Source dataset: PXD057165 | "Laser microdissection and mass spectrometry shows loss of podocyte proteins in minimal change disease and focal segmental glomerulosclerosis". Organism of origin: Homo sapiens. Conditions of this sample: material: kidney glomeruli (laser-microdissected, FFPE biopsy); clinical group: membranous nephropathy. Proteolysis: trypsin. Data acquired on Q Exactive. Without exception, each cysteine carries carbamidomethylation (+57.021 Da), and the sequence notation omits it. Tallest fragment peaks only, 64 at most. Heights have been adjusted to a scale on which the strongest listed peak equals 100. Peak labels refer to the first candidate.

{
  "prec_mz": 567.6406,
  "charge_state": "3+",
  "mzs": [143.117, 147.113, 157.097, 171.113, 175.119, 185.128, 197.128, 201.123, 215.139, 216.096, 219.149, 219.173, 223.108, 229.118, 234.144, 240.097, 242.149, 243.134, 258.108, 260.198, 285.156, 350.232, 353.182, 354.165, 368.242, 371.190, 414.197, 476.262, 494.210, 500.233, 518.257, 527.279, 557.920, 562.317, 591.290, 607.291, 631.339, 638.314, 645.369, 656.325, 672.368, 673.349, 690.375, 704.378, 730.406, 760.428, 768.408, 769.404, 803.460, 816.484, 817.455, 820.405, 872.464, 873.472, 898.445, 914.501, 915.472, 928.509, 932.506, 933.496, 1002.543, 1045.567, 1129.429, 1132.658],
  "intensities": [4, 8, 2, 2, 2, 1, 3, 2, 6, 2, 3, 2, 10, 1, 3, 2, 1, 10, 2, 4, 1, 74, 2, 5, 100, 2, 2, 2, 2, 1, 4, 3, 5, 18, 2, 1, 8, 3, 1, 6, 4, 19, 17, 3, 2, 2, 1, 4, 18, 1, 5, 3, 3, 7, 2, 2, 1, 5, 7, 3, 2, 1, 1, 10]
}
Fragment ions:
  147.113 y1
  234.144 y2
  562.317 y5
  690.375 y6
  803.460 y7
  932.506 y8
  157.097 b2
  285.156 b3
  414.197 b4
  527.279 b5
  656.325 b6
  769.404 b7
  898.445 b8
  672.368 y6-H2O
  673.349 y6-NH3
  914.501 y8-H2O
  915.472 y8-NH3
  638.314 b6-H2O
  353.182 internal-QEL-H2O
  371.190 internal-QEL
  500.233 internal-QELE
Proposed peptide: GVQELEIELQSQLSK
Conf.: 0.99
Other contenders: none found
Mods: none
Formula: C73H125N19O27
Error: +0.4 ppm
Matched intensity: 29%
Bond coverage: 11 of 14
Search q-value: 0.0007
Protein match: Keratin, type I cytoskeletal 9 (KRT9, P35527)
Organism: Homo sapiens
Neutral mass: 1699.900 Da
Cleavage: one end was not made by the enzyme
Residues the ladder does not order: G1-V2, S11-L13